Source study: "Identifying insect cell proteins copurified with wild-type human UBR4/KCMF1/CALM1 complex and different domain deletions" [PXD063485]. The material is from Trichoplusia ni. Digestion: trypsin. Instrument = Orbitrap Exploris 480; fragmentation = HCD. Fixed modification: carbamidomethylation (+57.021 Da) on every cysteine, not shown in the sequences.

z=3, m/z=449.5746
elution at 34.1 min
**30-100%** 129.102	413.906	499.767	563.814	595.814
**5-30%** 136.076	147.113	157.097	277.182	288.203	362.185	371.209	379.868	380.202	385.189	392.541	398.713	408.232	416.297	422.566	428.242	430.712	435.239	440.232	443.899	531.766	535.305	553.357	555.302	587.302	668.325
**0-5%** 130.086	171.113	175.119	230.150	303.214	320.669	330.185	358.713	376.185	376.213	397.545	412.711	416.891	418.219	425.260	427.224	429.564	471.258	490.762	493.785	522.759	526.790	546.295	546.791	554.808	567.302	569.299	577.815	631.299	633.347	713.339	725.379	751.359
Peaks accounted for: 129.10 a1; 130.09 y1-17; 136.08 imm Y; 147.11 y1; 157.10 b1; 277.18 y4^2; 303.21 y2; 358.71 y5^2; 397.55 y9^3; 416.30 y3; 428.24 precursor-64^3; 443.90 precursor-17^3; 493.79 y7^2; 522.76 b8^2; 535.31 y8-64^2; 553.36 y4; 563.81 y9-64^2; 567.30 y8^2; 587.30 y9-17^2; 595.81 y9^2; 631.30 b5
Hits:
* [+43.0058]-LGM[+15.9949]RNYHLRK | 0.85
Formula: C57H95N21O15S | Backbone bonds with an ion: 8 of 9 | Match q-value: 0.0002 | Protein: Large ribosomal subunit protein uL15 (LOC113508582, A0A7E5X521) | Order not shown by the fragments: R4-N5